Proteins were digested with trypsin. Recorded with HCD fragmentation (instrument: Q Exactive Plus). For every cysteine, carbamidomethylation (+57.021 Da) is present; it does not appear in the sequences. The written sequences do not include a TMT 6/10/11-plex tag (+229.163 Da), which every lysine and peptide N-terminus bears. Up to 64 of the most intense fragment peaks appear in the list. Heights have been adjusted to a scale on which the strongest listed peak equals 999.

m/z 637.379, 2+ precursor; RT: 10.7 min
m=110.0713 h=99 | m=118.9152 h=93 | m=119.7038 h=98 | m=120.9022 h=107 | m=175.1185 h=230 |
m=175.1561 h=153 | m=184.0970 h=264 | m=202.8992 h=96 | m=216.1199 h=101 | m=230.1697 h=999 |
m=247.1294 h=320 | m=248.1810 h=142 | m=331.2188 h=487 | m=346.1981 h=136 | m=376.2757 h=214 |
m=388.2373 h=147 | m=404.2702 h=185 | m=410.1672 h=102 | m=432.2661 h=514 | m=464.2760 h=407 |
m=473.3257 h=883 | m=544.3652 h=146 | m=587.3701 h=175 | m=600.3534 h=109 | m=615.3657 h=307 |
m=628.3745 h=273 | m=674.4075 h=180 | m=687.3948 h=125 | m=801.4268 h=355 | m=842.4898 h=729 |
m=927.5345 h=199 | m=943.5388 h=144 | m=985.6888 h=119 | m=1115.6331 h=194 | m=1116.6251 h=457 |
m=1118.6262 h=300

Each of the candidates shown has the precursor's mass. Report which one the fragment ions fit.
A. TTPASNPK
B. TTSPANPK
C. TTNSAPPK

Best fit: A
Matched ions (b and y): 11 for A, 9 for B and 7 for C.

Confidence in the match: 99%
Assignments: y_1 +K at 376.2757, y_2 +P at 473.3257, y_3 +N at 587.3701, y_4 +S at 674.4075, y_6 +PA at 842.4898, y_7 +T at 943.5388, b_1 +T at 331.2188, b_2 +T at 432.2661, b_4 +PA at 600.3534, b_5 +S at 687.3948, b_6 +N at 801.4268, a_2 at 404.2702, precursor-H2O²⁺ at 628.3745, intact tag at 230.1697